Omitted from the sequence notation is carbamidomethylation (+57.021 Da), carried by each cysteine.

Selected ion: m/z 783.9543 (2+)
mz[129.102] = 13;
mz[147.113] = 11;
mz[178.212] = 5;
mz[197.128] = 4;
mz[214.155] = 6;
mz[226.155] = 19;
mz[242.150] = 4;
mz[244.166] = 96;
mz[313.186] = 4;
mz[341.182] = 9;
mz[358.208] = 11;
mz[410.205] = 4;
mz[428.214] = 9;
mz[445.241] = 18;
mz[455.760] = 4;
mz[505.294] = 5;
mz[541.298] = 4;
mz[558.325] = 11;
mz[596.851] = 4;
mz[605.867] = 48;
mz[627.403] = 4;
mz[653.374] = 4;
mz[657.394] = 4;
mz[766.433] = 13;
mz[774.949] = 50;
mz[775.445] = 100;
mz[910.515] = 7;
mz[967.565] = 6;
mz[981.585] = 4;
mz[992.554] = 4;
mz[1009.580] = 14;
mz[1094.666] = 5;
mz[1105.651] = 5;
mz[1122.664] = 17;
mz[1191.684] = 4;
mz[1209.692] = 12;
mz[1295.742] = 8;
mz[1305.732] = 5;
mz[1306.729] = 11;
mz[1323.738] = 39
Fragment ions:
ion	m/z
y1+ +K	147.113
y2+ +P	244.166
y3+ +N	358.208
y4+ +S	445.241
y5+ +L	558.325
y6+ +V	657.394
y11++	605.867
b2+ +QL	242.150
b8+	910.515
b8++	455.760
b9+ +V	1009.580
b9++	505.294
b10+ +L	1122.664
b11+ +S	1209.692
b12+ +N	1323.738
y1-H2O+	129.102
y2-H2O+	226.155
y3-NH3+	341.182
y4-NH3+	428.214
y5-NH3+	541.298
b9-NH3+	992.554
b11-H2O+	1191.684
b12-H2O+	1305.732
b12-H2O++	653.374
a2+	214.155
a9+	981.585
a10+	1094.666
a12+	1295.742
precursor-H2O++	774.949
precursor-NH3++	775.445
Putative peptide: QLDGIRNIVLSNPK
Estimated confidence: secure
Elemental formula: C68H119N21O21 | Monoisotopic mass: 1565.8889 Da | Precursor mass error: +3.3 ppm | Bond coverage: 8 of 13 | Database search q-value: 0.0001

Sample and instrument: Sample details: run type: standard; material: synthetic tryptic peptide pool. Setup: Orbitrap Fusion ETD, HCD. Origin: chemical peptide synthesis.